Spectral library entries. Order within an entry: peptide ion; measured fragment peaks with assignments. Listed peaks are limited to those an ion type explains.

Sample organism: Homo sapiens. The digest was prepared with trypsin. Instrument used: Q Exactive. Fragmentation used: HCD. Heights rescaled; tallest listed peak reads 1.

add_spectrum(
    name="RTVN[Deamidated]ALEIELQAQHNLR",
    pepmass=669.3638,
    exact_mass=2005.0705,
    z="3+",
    masses=[173.128,175.119,200.102,201.124,215.138,225.123,242.150,243.133,270.156,288.203,369.703,393.211,402.245,425.221,433.733,449.752,472.252,490.277,514.274,539.306,543.289,554.795,650.336,656.373,663.694,667.364,721.369,738.401,757.422,785.414,849.433,866.459,870.500,898.498,962.512,979.543,999.545,1027.541,1091.562,1108.586,1140.627,1268.682,1467.787],
    heights=[0.083,0.257,0.057,0.074,0.069,0.066,0.139,0.199,0.103,0.262,0.093,0.089,0.190,0.157,0.075,0.112,0.326,0.190,0.139,0.338,0.182,0.067,0.059,0.263,0.200,0.409,0.067,0.774,0.067,1.000,0.158,0.589,0.064,0.393,0.074,0.316,0.062,0.867,0.061,0.193,0.205,0.064,0.066],
    ion=["int TV-28","y1","int QA","int TV","int LE-28","int LE-18","int LQ","int LE","y4^2","y2","y6^2","b7^2","y3","y7-17^2","y7^2","b8^2","b4","y8^2","b9^2","y4","b5","y9^2","y5-17","b6","p-17^3","y5","y6-17","y6","a7","b7","y7-17","y7","a8","b8","y8-17","y8","a9","b9","y9-17","y9","b10","b11","b13"]
)
Confidence in the match: highly likely, 95%